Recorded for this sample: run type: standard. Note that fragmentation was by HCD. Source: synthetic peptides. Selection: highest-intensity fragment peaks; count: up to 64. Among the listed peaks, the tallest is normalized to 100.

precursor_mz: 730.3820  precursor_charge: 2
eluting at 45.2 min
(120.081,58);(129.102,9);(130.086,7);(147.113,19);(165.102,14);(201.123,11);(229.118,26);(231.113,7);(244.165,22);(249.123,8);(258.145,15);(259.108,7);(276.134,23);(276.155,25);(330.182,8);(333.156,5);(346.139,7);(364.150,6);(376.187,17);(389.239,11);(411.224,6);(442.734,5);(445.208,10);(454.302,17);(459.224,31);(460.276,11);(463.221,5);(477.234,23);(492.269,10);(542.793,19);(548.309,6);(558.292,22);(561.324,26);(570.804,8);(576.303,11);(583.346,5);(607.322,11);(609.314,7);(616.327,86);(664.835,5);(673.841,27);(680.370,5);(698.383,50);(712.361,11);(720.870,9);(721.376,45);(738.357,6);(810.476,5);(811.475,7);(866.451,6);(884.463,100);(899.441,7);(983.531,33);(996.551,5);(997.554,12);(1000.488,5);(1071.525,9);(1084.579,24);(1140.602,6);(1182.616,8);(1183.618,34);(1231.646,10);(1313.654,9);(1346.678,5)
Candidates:
#1 LDFTVWHTAIEK	very strong
Mods: none; Formula: C69H102N16O19; Monoisotopic mass: 1458.7507 Da; Mass error: -0.9 ppm; Intensity explained: 78%; Bond coverage: 11 of 11
Marked peaks: 120.081 immonium F, 129.102 y1-H2O, 130.086 y1-NH3, 147.113 y1, 201.123 a2, 229.118 b2, 231.113 internal-FT-H2O, 249.123 internal-FT, 258.145 y2-H2O, 276.155 y2, 346.139 internal-DFT-H2O, 364.150 internal-DFT, 376.187 b3, 389.239 y3, 442.734 y7++, 459.224 b4-H2O, 460.276 y4, 463.221 internal-DFTV, 477.234 b4, 492.269 y8++, 542.793 y9++, 548.309 a5, 558.292 b5-H2O, 561.324 y5, 576.303 b5, 607.322 y10-H2O++, 616.327 y10++, 664.835 y11-H2O++, 673.841 y11++, 680.370 y6-H2O, 698.383 y6, 721.376 prec-H2O++, 866.451 y7-H2O, 884.463 y7, 899.441 b7, 983.531 y8, 1000.488 b8, 1071.525 b9, 1084.579 y9, 1231.646 y10, 1313.654 b11, 1346.678 y11